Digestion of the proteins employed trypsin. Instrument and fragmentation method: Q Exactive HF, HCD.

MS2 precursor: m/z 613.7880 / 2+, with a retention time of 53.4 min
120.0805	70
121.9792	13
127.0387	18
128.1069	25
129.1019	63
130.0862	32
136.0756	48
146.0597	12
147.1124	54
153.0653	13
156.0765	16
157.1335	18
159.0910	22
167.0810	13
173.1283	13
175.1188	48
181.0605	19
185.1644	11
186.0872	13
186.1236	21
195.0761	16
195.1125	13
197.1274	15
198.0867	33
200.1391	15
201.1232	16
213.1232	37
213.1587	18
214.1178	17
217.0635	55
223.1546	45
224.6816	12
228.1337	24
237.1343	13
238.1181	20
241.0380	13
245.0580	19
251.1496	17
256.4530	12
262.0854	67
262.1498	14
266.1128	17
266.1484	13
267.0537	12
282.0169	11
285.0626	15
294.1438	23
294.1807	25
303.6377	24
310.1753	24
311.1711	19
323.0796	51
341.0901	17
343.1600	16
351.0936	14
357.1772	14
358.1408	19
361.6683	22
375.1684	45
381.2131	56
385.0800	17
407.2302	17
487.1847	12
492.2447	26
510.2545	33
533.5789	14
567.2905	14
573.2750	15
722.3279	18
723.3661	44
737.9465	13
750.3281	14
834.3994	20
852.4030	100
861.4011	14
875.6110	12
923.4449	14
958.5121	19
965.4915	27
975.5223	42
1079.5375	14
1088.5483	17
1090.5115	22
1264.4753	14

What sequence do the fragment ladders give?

Precursor m/z 613.7880 at 2+ works out to 1225.561 Da neutral mass.

y series from the C-terminal end, starting value H2O + H+ (19.018):
y1 147.1124: +128.0946 = K
y2 294.1807: +147.0683 = F
y3 381.2131: +87.0324 = S
y4 510.2545: +129.0414 = E
y6 723.3661: +213.1116 = possibly G + R, or N + V
y7 852.4030: +129.0369 = E
y8 965.4915: +113.0885 = L/I
y9 1079.5375: +114.0460 = N
The last y ion falls 147.03 short of MH+, which corresponds to M(+15.99)

b-ion ladder, read starting at the N-terminus, from a single proton (1.007):
b2 262.0854: +261.0781 = possibly C(+57.02) + T, or M(+15.99) + N
b3 375.1684: +113.0830 = L/I

Result: M(ox)NLE{213.1116}ESFK, incomplete where a mass is shown. Mass does not tell L from I, so L stands for either.

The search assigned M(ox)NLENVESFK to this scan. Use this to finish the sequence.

The gap of 213.1116 is NV, calculated 213.111.
Its calculated mass is 1225.565 Da, and the precursor gives 1225.561.

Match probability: 0.99
What each peak is:
| m/z | ion |
|---|---|
| 852.4030 | y7 |
| 120.0805 | imm(F) |
| 262.0854 | b2 |
| 129.1019 | y1-H2O |
| 381.2131 | y3 |
| 147.1124 | y1 |
| 375.1684 | b3 |
| 723.3661 | y6 |
| 198.0867 | b2-CH4SO |
| 510.2545 | y4 |
| 130.0862 | y1-NH3 |
| 965.4915 | y8 |
| 492.2447 | y4-H2O |
| 294.1807 | y2 |
| 834.3994 | y7-H2O |
| 245.0580 | b2-NH3 |
| 358.1408 | b3-NH3 |
| 311.1711 | b3-CH4SO |
| 343.1600 | internal-ENV |
| 1079.5375 | y9 |
| 357.1772 | internal-NLE |
| 487.1847 | b4-NH3 |